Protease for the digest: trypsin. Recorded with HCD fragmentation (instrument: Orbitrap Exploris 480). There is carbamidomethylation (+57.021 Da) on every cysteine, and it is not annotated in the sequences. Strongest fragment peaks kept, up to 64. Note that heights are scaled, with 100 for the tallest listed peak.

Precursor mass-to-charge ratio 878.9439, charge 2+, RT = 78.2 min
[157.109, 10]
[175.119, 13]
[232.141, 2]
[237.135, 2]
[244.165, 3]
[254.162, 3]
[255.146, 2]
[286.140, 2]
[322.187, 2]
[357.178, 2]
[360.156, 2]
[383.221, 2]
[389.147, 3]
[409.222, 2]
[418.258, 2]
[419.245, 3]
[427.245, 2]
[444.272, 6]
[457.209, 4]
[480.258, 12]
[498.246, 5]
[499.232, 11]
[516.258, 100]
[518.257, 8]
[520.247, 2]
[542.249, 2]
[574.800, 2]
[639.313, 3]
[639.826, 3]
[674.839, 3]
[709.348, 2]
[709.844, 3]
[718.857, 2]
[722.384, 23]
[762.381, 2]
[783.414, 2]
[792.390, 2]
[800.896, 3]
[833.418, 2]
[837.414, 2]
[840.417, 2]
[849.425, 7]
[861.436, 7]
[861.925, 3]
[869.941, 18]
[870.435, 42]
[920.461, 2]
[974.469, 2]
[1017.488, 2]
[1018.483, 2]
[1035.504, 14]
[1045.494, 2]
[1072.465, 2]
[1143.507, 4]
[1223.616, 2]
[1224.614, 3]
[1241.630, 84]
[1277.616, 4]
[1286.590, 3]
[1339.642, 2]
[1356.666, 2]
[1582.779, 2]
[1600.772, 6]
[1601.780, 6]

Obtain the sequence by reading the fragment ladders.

Precursor m/z 878.9439, charge 2+, neutral mass 1755.873 Da.

y-ion ladder, read starting at the C-terminus, from H2O plus a proton (19.018):
y1 175.119: +156.101 = R
y2 322.187: +147.068 = F
y3 409.222: +87.035 = S
y4 480.258: +71.036 = A
y6 722.384: +242.126 = a gap that fits E + L/I, or K + N (order open)
y7 837.414: +115.030 = D
y8 974.469: +137.055 = H
y9 1045.494: +71.025 = A
y11 1241.630: +196.136 = a gap that fits P + V (order open)
y12 1356.666: +115.036 = D
y14 1600.772: +244.106 = a gap that fits F + P, or L/I + M, or M(+15.99) + P (order open)
From: last y ion; to: whole peptide (MH+); difference: 156.11 = R

b-ion ladder, read starting at the N-terminus, from a single proton (1.007):
b2 254.162: +253.155 = a gap that fits P + R (order open)
b4 516.258: +262.096 = a gap that fits D + F, or M + M (order open)
b(n) 783.414: +267.156 = a stretch that the mass alone does not identify
b(n) 920.461: +137.047 = H
b(n) 1035.504: +115.043 = D
b(n) 1277.616: +242.112 = a gap that fits E + L/I, or N + Q (order open)

Joining the ladders at b 254.162 and y 1600.772: 97.05 = P
Joining the ladders at b 254.162 and y 1356.666: 147.06 = F

So far the sequence reads RPFD[gap 196.136]AHD[gap 242.112]ASFR, with masses in place of the unread parts.

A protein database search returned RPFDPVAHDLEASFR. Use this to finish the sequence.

PV accounts for the 196.136 gap (calc. 196.121).
LE accounts for the 242.112 gap (calc. 242.127).
Calculated mass 1755.869 Da; observed 1755.873 Da.

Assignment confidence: confident, 99%
Peak assignments: 175.119 is y1, 322.187 is y2, 409.222 is y3, 480.258 is y4, 722.384 is y6, 837.414 is y7, 974.469 is y8, 1045.494 is y9, 1241.630 is y11, 1356.666 is y12, 1600.772 is y14, 800.896 is y14^2, 254.162 is b2, 516.258 is b4, 783.414 is b7, 920.461 is b8, 1035.504 is b9, 518.257 is b9^2, 574.800 is b10^2, 1277.616 is b11, 639.313 is b11^2, 674.839 is b12^2, 1582.779 is b14, 157.109 is y1-18, 1223.616 is y11-18, 1224.614 is y11-17, 1339.642 is y12-17, 792.390 is y14-17^2, 237.135 is b2-17, 383.221 is b3-18, 498.246 is b4-18, 499.232 is b4-17, 1017.488 is b9-18, 1018.483 is b9-17, 709.348 is b13-18^2, 709.844 is b13-17^2, 869.941 is precursor-18^2, 870.435 is precursor-17^2, 360.156 is internal PFD, 457.209 is internal PFDP, 1601.780 is y14 M+1